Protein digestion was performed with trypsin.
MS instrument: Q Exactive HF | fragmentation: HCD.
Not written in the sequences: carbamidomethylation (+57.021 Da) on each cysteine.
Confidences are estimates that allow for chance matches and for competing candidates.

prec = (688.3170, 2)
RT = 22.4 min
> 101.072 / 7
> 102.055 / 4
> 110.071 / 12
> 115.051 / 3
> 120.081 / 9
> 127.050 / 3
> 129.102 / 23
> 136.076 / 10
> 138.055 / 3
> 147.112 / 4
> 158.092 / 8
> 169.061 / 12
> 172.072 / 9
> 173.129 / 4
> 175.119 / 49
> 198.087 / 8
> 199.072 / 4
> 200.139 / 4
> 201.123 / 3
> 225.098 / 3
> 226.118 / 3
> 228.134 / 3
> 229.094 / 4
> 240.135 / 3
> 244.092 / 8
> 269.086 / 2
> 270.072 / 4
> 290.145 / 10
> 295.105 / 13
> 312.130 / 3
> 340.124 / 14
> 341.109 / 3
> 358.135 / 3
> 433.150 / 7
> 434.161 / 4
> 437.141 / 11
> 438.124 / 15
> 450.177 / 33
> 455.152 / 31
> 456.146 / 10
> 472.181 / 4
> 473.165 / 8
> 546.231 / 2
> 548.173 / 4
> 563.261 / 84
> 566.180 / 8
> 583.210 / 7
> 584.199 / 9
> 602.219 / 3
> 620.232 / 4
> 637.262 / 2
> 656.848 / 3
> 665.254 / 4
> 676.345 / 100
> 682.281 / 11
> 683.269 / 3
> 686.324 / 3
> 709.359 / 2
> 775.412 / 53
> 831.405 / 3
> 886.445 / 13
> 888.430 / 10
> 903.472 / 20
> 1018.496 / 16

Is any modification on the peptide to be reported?
No, none to report.

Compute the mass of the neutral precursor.
Neutral mass = 2 × (m/z − 1.00728) = 1374.619 Da.

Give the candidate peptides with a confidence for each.
EGGNDQVILCDR
Confidence in the match: 99%

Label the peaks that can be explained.
175.119 [y1] | 290.145 [y2] | 450.177 [y3] | 563.261 [y4] | 676.345 [y5] | 775.412 [y6] | 903.472 [y7] | 1018.496 [y8] | 244.092 [b3] | 358.135 [b4] | 473.165 [b5] | 158.092 [y1-NH3] | 433.150 [y3-NH3] | 546.231 [y4-NH3] | 886.445 [y7-NH3] | 169.061 [b2-H2O] | 340.124 [b4-H2O] | 341.109 [b4-NH3] | 455.152 [b5-H2O] | 583.210 [b6-H2O] | 584.199 [b6-NH3] | 682.281 [b7-H2O] | 683.269 [b7-NH3] | 102.055 [a1] | 115.051 [int. GG] | 172.072 [int. GN] | 200.139 [int. QV-CO] | 228.134 [int. QV] | 229.094 [int. GGN] | 101.072 [Q immonium]

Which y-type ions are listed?
y1, y2, y3, y4, y5, y6, y7 and y8.

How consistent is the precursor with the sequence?
Calculated m/z: 688.3172; error: -0.2 ppm.